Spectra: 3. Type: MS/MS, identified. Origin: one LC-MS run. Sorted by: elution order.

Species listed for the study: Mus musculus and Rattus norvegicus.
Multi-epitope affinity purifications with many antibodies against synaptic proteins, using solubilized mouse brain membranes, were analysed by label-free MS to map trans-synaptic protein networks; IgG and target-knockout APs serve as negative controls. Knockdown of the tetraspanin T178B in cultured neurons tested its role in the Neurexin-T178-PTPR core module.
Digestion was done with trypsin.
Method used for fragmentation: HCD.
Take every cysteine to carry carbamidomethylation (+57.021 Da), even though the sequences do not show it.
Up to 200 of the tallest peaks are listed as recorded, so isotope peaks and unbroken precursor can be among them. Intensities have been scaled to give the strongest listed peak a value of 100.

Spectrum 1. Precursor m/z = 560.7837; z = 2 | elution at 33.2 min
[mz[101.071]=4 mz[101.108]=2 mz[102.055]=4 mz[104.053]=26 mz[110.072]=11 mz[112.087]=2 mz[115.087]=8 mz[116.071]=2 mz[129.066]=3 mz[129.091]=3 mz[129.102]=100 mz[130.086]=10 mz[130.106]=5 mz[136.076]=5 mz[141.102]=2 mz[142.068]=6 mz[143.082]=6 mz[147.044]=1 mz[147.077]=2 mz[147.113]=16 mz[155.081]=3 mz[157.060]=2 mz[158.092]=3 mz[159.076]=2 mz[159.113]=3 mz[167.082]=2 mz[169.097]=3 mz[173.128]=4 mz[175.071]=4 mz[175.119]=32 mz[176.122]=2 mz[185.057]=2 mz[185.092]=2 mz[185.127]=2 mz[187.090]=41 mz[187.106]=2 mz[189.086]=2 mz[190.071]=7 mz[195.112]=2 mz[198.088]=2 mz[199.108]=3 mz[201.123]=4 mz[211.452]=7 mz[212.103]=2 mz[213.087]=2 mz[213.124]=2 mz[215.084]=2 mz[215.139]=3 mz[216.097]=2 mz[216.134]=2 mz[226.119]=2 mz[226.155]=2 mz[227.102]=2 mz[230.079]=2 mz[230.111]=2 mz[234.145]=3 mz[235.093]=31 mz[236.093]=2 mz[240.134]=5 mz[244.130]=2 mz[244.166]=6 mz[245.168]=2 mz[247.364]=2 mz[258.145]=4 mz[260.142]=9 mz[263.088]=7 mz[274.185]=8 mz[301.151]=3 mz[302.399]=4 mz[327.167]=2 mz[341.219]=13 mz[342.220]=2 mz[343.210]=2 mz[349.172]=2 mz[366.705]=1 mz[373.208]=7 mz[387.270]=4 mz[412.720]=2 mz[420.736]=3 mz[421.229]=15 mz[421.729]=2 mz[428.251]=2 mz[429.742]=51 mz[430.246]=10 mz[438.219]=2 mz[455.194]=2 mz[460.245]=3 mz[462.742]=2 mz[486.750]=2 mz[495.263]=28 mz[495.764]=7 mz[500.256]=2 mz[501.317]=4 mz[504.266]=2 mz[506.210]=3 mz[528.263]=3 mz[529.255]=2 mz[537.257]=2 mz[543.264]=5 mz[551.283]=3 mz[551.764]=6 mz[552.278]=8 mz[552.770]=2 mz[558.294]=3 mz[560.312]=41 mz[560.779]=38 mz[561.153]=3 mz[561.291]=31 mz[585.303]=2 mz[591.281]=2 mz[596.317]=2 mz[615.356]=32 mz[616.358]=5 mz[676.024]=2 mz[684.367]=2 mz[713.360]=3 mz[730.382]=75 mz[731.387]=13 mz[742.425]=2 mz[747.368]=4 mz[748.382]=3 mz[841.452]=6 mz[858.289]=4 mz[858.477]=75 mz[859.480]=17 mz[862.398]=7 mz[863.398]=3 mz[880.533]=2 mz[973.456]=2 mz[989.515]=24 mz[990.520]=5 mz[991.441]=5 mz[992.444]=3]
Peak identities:
ion	m/z
imm(K)	101.11
imm(M)	104.05
imm(R-NH3)	112.09
y1-NH3+	158.09
y1+	175.12
y1+ isotope	176.12
int(KD-CO)	216.13
int(DN)	230.08
a2+	235.09
a2+ isotope	236.09
int(KD)	244.13
int(MK)	260.14
b2+	263.09
y2+	274.19
y3+	387.27
y7-H2O++	420.74
y7-NH3++	421.23
y7-NH3++ isotope	421.73
y7++	429.74
y7++ isotope	430.25
y8-NH3++	486.75
y8++	495.26
y8++ isotope	495.76
y4+	501.32
b4+	506.21
p++	560.78
y5+	615.36
y5+ isotope	616.36
y6-NH3+	713.36
y6+	730.38
y6+ isotope	731.39
y7-NH3+	841.45
y7+	858.48
y7+ isotope	859.48
y8+	989.52
y8+ isotope	990.52
Likeliest peptide: MMKDNNLVR (high)
Neutral mass: 1119.553 Da

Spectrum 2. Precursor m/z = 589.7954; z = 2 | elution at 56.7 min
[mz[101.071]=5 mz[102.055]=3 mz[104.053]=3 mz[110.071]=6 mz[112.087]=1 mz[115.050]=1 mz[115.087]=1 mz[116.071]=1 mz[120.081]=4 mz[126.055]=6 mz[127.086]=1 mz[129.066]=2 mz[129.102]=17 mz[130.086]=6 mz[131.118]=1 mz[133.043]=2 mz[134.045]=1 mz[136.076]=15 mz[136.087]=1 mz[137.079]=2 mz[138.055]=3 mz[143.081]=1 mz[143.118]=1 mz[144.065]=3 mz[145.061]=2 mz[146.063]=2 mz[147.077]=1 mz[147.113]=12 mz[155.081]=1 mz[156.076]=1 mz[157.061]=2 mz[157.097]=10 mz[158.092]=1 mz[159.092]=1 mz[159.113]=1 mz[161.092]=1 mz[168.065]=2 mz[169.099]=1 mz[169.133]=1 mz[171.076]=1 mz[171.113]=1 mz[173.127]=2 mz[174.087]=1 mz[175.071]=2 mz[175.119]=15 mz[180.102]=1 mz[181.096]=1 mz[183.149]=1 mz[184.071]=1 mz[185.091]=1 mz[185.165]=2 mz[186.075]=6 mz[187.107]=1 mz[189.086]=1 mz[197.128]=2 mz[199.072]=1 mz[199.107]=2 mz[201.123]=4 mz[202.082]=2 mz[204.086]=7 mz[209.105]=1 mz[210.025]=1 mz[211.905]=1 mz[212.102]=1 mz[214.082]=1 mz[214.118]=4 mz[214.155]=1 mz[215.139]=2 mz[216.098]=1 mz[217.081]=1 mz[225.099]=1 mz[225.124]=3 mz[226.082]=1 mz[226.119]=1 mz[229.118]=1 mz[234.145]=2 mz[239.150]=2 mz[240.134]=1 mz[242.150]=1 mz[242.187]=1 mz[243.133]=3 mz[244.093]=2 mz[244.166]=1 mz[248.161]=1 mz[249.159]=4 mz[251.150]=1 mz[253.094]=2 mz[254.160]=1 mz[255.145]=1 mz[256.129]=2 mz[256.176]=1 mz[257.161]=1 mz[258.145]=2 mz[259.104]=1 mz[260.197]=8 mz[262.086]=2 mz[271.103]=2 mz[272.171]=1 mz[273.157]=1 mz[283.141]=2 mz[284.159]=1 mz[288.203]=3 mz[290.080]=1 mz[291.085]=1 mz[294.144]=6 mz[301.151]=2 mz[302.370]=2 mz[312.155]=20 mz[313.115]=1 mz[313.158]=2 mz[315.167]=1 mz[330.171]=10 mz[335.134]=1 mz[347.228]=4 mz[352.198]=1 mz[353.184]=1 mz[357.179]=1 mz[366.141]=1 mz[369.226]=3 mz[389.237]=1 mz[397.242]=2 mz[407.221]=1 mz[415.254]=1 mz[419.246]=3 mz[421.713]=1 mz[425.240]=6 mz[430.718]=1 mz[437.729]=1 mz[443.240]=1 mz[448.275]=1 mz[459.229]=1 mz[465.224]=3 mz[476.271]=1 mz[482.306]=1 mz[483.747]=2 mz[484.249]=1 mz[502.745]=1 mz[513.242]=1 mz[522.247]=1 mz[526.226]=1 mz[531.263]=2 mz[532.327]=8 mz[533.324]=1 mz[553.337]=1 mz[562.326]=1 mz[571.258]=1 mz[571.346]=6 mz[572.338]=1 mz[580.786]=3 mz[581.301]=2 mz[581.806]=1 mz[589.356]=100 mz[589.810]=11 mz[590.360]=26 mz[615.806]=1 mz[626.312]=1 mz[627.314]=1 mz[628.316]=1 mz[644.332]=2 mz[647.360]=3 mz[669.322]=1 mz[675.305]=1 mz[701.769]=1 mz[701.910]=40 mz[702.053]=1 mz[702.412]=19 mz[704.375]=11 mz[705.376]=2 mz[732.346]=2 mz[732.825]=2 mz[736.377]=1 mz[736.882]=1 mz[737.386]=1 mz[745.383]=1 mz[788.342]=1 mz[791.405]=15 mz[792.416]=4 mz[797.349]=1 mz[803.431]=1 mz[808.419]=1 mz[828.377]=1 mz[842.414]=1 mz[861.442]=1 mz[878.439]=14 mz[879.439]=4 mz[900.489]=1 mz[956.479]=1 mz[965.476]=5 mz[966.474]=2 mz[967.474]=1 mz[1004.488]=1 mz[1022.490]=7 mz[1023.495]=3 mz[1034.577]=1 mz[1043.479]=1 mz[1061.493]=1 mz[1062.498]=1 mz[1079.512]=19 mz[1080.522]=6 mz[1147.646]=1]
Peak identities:
ion	m/z
imm(M)	104.05
imm(R-NH3)	112.09
a2+	129.10
b2+	157.10
y1-NH3+	158.09
y1+	175.12
int(GGS-H2O)	184.07
int(GGS)	202.08
b3+	214.12
a4+	273.16
b4-H2O+	283.14
y2+	288.20
b4+	301.15
y3+	419.25
y8-H2O++	430.72
y10-H2O++	502.75
y11-H2O++	531.26
y4+	532.33
y4+ isotope	533.32
p-H2O++	580.79
y5+	647.36
y6+	704.38
y6+ isotope	705.38
y7+	791.41
y7+ isotope	792.42
y8+	878.44
y8+ isotope	879.44
y9+	965.48
y9+ isotope	966.47
y9+ 2nd isotope	967.47
b11+	1004.49
y10+	1022.49
y10+ isotope	1023.50
y11-H2O+	1061.49
y11-H2O+ isotope	1062.50
y11+	1079.51
y11+ isotope	1080.52
Likeliest peptide: VGGSSSGDLMIR (high)
Neutral mass: 1177.576 Da

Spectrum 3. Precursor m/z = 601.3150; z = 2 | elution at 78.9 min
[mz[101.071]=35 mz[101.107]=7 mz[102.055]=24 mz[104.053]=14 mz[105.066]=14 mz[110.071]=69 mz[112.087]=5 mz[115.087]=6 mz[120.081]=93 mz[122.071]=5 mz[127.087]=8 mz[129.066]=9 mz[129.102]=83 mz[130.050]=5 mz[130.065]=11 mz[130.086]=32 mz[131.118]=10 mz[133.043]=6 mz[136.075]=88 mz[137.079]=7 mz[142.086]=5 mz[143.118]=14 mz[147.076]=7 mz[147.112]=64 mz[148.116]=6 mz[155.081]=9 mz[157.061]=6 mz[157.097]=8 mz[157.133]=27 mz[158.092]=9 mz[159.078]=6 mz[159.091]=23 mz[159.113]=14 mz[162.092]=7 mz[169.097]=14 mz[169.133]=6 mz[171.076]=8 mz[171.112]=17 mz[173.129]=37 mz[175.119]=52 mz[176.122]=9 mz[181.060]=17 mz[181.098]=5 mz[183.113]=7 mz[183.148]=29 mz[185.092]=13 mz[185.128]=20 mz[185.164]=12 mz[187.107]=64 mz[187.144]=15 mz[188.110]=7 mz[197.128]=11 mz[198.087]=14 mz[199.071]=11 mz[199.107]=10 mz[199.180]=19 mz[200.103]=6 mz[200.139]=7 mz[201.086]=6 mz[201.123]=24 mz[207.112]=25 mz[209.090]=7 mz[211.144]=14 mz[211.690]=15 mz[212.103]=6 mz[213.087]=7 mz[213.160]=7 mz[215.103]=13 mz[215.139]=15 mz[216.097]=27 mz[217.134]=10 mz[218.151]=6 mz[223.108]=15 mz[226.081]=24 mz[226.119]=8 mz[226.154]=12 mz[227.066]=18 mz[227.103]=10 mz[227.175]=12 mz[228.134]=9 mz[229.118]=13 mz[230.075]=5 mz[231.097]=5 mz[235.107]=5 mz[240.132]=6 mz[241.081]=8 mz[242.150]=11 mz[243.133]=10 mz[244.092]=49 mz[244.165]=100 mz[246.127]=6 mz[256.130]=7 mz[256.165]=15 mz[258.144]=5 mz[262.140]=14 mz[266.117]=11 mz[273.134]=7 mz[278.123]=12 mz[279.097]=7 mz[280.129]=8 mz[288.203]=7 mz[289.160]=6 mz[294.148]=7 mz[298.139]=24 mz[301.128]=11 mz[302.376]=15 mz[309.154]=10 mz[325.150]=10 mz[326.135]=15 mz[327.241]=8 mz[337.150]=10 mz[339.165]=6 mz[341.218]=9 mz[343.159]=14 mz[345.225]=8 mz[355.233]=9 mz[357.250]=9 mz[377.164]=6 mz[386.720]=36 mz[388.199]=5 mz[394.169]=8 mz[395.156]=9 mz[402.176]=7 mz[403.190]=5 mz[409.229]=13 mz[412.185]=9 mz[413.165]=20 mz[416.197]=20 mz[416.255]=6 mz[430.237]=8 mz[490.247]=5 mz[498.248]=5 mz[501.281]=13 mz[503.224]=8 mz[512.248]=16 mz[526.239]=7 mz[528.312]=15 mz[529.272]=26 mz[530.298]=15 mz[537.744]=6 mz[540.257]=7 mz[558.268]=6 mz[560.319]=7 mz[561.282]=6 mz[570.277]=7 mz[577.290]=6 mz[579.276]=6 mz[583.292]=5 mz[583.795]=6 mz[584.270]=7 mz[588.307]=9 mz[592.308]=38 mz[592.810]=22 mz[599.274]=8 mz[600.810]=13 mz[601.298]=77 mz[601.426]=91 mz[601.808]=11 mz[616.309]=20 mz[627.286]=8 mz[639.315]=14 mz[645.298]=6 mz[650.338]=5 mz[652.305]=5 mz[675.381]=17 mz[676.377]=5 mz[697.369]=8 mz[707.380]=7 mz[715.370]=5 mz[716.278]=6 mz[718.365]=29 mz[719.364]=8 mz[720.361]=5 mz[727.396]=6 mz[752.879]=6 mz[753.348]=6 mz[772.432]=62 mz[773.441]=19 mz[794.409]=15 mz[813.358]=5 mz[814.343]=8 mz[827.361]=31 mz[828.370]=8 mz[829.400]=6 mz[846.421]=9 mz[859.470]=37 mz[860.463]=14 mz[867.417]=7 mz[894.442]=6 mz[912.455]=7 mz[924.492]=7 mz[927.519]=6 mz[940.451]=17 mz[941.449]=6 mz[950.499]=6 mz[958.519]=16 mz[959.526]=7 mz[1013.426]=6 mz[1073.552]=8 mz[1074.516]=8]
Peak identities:
ion	m/z
a1+	101.07
imm(K)	101.11
imm(F)	120.08
y1-H2O+	129.10
y1-NH3+	130.09
y1+	147.11
y1+ isotope	148.12
a2+	216.10
b2-H2O+	226.08
y2-H2O+	226.15
b2-NH3+	227.07
b2+	244.09
y2+	244.17
b3-H2O+	325.15
b3-NH3+	326.14
b3+	343.16
y3+	357.25
y7++	386.72
b4-H2O+	412.19
b4-NH3+	413.17
int(PFGN)	416.20
y8++	430.24
y5+	528.31
int(PFGNI)	529.27
p-H2O++	592.31
p-H2O++ isotope	592.81
y6+	675.38
y6+ isotope	676.38
y7+	772.43
y7+ isotope	773.44
b8-H2O+	827.36
b8-H2O+ isotope	828.37
y8+	859.47
y8+ isotope	860.46
b9-H2O+	940.45
b9-H2O+ isotope	941.45
y10+	1073.55
Likeliest peptide: QDVSPFGNIPK (high)
Neutral mass: 1200.615 Da
Probable co-eluting peptide: HYTVGSYDSLTSHSDYVIDDK, charge 4, m/z 601.28; its peaks: y2+ 262.14, b2+ 301.13, y3+ 377.16, b3+ 402.18, y4+ 490.25, b5+ 558.27, b6+ 645.30, y7+ 867.42